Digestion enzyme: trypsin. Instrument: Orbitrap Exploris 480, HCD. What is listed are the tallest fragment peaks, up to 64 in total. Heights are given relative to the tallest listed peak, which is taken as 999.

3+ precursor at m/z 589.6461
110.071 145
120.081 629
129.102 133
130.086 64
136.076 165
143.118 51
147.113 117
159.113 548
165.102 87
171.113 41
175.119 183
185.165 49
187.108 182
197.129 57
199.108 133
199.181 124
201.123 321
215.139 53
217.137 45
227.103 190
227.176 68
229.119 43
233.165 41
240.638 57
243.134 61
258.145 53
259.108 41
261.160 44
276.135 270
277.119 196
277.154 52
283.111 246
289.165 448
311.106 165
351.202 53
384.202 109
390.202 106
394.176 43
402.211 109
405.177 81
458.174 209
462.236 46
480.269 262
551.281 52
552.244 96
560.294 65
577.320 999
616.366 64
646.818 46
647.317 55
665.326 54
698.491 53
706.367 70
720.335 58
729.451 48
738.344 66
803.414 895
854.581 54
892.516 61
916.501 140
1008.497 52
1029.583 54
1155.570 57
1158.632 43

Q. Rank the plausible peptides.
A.
  SVFQFEILPEPPAHR (very strong, 99%)

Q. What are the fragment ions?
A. 110.071: H immonium, 120.081: F immonium, 159.113: a2+, 175.119: y1+, 187.108: b2+, 199.108: PE-CO internal, 199.181: IL-CO internal, 215.139: EI-CO internal, 227.103: PE internal, 227.176: IL internal, 240.638: y4++, 243.134: EI internal, 259.108: FE-H2O internal, 276.135: FQ internal, 277.119: FE internal, 289.165: y5++, 390.202: FEI internal, 402.211: y7++, 405.177: QFE internal, 462.236: b4+, 480.269: y4+, 552.244: FQFE internal, 560.294: y5-NH3+, 577.320: y5+, 706.367: y6+, 720.335: b6-H2O+, 738.344: b6+, 803.414: y7+, 916.501: y8+, 1029.583: y9+, 1158.632: y10+

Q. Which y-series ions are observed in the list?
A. y1, y4, y5, y6, y7, y8, y9 and y10.